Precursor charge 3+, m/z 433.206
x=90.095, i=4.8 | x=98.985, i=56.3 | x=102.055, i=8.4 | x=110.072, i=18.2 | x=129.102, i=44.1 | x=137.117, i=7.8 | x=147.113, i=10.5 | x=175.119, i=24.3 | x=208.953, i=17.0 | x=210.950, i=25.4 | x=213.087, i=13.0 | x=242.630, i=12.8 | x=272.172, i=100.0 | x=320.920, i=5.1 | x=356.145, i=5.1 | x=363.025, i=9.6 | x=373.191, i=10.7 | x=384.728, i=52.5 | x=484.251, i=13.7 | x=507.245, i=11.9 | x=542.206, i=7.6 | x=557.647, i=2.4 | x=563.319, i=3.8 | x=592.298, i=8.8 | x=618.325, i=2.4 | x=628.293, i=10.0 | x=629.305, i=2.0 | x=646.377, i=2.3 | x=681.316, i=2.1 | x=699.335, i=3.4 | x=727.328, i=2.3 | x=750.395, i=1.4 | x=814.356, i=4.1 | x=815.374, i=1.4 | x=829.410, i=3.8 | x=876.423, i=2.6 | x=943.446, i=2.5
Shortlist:
1) SGKPEEADPDPR [90%]
Share of listed intensity explained: 37%
From protein: Replication termination factor 2 (Rtf2, Q99K95)
Residues: 226-237
Taxon: Mus musculus
Observed mass: 1296.596 Da
Fragment matches:
y2 272.17
y1 175.12
y4 484.25
y4^2 242.63
b6 628.29
imm E 102.06
internal-PEEAD 542.21
internal-PEE 356.15
b8 814.36
b7 699.34
b7-H2O 681.32

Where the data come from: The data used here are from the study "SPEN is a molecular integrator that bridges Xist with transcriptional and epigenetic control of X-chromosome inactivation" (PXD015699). Organism of origin: Mus musculus. Sample details: material: nuclear extract; extract: GFP-trap immunoprecipitate. The protease used was trypsin. Fragmentation was carried out by HCD, with Q Exactive HF-X as the instrument.